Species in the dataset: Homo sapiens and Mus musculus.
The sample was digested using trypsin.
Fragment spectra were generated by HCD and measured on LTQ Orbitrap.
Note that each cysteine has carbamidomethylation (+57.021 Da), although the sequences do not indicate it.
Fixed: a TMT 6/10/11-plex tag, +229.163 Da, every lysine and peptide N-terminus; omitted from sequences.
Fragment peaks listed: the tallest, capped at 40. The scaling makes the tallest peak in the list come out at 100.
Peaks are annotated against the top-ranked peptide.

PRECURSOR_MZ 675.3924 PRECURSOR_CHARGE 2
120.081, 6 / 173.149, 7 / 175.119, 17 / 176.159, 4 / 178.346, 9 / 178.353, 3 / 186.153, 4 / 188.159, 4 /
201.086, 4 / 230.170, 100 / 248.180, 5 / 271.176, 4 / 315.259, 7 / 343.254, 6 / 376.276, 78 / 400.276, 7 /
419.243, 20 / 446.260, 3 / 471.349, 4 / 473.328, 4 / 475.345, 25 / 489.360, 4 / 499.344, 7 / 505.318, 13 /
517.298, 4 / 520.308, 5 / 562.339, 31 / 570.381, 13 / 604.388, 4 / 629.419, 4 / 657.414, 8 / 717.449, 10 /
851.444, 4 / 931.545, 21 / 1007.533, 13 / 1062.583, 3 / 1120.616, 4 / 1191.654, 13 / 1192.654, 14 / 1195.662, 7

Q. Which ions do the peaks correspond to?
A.
* 175.119 = y1
* 419.243 = y3
* 851.444 = y7
* 1007.533 = y9
* 343.254 = b1
* 400.276 = b2
* 499.344 = b3
* 570.381 = b4
* 717.449 = b5
* 931.545 = b7
* 1062.583 = b8
* 271.176 = y2-NH3
* 315.259 = a1
* 471.349 = a3
* 120.081 = immonium F
* 230.170 = cleaved tag

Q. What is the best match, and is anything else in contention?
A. IGVAFVDMLR (confidence 99%)